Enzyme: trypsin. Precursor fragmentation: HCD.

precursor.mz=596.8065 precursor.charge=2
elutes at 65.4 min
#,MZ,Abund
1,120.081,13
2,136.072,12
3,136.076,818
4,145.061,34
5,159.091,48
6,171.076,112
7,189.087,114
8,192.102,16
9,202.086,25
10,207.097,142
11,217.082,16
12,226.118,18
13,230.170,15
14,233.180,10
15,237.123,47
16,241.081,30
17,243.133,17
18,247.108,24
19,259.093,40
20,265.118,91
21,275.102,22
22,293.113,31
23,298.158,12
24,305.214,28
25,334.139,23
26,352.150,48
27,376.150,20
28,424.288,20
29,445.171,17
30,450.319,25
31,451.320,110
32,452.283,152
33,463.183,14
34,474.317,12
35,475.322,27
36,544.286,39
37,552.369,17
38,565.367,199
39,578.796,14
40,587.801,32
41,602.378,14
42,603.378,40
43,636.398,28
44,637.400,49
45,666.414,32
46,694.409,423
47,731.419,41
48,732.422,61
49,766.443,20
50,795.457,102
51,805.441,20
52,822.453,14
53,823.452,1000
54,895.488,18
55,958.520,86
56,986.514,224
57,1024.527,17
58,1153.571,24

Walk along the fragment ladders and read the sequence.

Precursor neutral mass is 1191.598 Da (m/z 596.8065, charge state 2+).

b series read N-terminus first; origin at a proton (1.007):
b1 452.283: +451.276 = F with the terminal +304.21
b2 565.367: +113.084 = L/I
b3 694.409: +129.042 = E
b4 823.452: +129.043 = E
b5 986.514: +163.062 = Y
Delta mass, final b ion to full peptide (MH+ minus water): 188.08 = maybe G + M, or S + T; order not shown

Partial sequence: (tmtpro)-FLEEY{188.08}. Mass does not tell L from I, so L stands for either.

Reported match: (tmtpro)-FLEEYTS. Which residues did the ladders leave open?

188.08 = TS (calculated 188.080)
Total: 1191.598 Da calculated, 1191.598 Da from the precursor.

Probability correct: 0.95
Assignments:
imm. F	120.08
imm. Y	136.08
y2-H2O	189.09
y2	207.10
YT-CO internal	237.12
EE-H2O internal	241.08
LE internal	243.13
YT-H2O internal	247.11
EE internal	259.09
YT internal	265.12
EY-H2O internal	275.10
EY internal	293.11
tag ion	305.21
y3-H2O	352.15
a1	424.29
b1	452.28
b2	565.37
precursor-H2O^2	587.80
a3	666.41
b3	694.41
a4	795.46
b4-H2O	805.44
b4	823.45
a5	958.52
b5	986.51